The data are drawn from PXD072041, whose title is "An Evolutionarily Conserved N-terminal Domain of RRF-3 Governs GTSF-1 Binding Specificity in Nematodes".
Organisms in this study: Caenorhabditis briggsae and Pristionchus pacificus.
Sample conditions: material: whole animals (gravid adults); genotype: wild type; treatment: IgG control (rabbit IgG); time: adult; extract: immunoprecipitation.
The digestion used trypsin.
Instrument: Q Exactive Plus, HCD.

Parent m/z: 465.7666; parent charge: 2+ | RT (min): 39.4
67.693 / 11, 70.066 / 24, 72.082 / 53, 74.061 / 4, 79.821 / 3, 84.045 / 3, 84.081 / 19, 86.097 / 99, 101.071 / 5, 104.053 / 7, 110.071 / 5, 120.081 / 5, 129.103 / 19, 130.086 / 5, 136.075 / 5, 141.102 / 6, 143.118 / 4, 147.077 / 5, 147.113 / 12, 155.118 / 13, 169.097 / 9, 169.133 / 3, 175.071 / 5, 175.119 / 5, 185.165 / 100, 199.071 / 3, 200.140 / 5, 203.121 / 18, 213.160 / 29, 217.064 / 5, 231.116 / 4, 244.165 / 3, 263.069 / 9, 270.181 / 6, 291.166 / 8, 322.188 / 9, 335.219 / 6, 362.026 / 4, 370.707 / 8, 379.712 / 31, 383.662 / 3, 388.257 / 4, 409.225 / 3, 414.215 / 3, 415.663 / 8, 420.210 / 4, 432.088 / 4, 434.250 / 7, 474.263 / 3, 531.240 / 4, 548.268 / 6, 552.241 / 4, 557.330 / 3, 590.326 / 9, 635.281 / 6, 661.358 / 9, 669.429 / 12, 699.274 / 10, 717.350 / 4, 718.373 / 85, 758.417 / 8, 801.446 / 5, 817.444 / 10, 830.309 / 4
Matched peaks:
m/z 147.113: y1
m/z 291.166: y3
m/z 420.210: y4
m/z 548.268: y5
m/z 661.358: y6
m/z 718.373: y7
m/z 817.444: y8
m/z 409.225: y8²⁺
m/z 213.160: b2
m/z 270.181: b3
m/z 129.103: y1-H2O
m/z 130.086: y1-NH3
m/z 531.240: y5-NH3
m/z 185.165: a2
m/z 72.082: V immonium
m/z 84.045: E-H2O immonium
m/z 84.081: K-NH3 immonium
m/z 86.097: L/I immonium
m/z 101.071: Q immonium
Sequence: LVGLQESGK (prob. 99%)
Formula: C40H71N11O14 | Calculated mass: 929.5182 Da | Intensity explained: 60% | Bonds covered: 7 of 8 | Neutral mass: 929.519 Da | Residues the ladder does not order: S7-G8